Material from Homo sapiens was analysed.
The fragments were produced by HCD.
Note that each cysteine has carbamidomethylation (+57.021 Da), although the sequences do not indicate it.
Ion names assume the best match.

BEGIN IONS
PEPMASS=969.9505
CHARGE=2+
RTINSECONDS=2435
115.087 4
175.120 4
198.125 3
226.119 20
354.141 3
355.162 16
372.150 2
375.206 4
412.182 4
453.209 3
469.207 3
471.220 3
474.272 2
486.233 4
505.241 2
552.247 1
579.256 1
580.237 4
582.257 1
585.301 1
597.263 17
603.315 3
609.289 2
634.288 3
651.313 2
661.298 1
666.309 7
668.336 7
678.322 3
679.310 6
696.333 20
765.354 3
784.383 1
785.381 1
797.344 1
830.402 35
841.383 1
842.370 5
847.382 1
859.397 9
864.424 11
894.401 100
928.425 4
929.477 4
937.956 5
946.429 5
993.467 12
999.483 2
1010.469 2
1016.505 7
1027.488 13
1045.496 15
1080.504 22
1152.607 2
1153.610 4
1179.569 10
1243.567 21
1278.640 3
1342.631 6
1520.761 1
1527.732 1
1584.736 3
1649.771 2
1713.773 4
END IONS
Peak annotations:
175.12 y1+
198.13 a2+
226.12 b2+
355.16 b3+
372.15 internal-QEGG
412.18 b4+
469.21 b5+
579.26 b6-H2O+
580.24 b6-NH3+
597.26 b6+
609.29 y5+
666.31 y6+
668.34 a7+
678.32 b7-H2O+
679.31 b7-NH3+
696.33 b7+
797.34 y7+
830.40 y8-CH4SO+
841.38 b8-H2O+
842.37 b8-NH3+
859.40 b8+
894.40 y8+
928.43 b9-H2O+
929.48 y9-CH4SO+
937.96 parent-CH4SO++
946.43 b9+
993.47 y9+
1016.51 y10-CH4SO+
1027.49 b10-H2O+
1045.50 b10+
1080.50 y10+
1179.57 y11-CH4SO+
1243.57 y11+
1278.64 y12-CH4SO+
1342.63 y12+
1584.74 y15+
1649.77 y16-CH4SO+
1713.77 y16+
Matches:
#1 PQEGGQVYSVPMGGMM[+15.9949]VR [55%]
#2 PQEGGQVYSVPMGGM[+15.9949]MVR [45%]
Too few site-determining ions to place the modification firmly.
Protein match: Proteasome subunit beta type-6 (PSMB6, P28072)
Position in protein: 139-156
Observed mass: 1937.886 Da